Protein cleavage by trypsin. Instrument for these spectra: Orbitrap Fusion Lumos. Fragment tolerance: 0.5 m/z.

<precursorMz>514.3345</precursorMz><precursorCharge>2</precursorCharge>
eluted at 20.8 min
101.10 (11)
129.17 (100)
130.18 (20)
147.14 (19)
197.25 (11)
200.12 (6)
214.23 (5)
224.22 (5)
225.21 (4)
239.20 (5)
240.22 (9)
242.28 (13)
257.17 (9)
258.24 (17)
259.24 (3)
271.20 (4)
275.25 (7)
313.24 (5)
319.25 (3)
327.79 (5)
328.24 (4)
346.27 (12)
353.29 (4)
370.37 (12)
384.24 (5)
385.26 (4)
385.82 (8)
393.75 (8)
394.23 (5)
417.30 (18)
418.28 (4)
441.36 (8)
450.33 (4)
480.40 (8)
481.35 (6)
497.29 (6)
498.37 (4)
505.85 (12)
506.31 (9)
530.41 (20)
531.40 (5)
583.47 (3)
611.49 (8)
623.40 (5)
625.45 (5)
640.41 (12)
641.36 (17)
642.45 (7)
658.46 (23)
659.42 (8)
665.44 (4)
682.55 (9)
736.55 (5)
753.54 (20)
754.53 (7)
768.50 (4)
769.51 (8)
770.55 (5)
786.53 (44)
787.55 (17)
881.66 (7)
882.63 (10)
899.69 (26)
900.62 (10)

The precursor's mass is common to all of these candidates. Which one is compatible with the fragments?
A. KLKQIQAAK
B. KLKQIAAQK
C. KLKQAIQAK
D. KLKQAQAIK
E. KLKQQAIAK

KLKQIAAQK (B).

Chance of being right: 99%
Peak annotations: [(147.14, "y(1)+ +K"), (275.25, "y(2)+ +Q"), (346.27, "y(3)+ +A"), (417.30, "y(4)+ +A"), (530.41, "y(5)+ +I"), (658.46, "y(6)+ +Q"), (786.53, "y(7)+ +K"), (393.75, "y(7)++"), (899.69, "y(8)+ +L"), (450.33, "y(8)++"), (242.28, "b(2)+ +KL"), (370.37, "b(3)+ +K"), (498.37, "b(4)+ +Q"), (611.49, "b(5)+ +I"), (682.55, "b(6)+ +A"), (753.54, "b(7)+ +A"), (881.66, "b(8)+ +Q"), (129.17, "y(1)-H2O+"), (257.17, "y(2)-H2O+"), (258.24, "y(2)-NH3+"), (328.24, "y(3)-H2O+"), (640.41, "y(6)-H2O+"), (641.36, "y(6)-NH3+"), (768.50, "y(7)-H2O+"), (769.51, "y(7)-NH3+"), (882.63, "y(8)-NH3+"), (224.22, "b(2)-H2O+"), (353.29, "b(3)-NH3+"), (480.40, "b(4)-H2O+"), (665.44, "b(6)-NH3+"), (736.55, "b(7)-NH3+"), (101.10, "a(1)+"), (214.23, "a(2)+"), (583.47, "a(5)+"), (418.28, "y(4)+ 13C"), (531.40, "y(5)+ 13C"), (642.45, "y(6)-NH3+ 13C"), (659.42, "y(6)+ 13C"), (754.53, "b(7)+ 13C"), (770.55, "y(7)-NH3+ 13C"), (787.55, "y(7)+ 13C"), (900.62, "y(8)+ 13C")]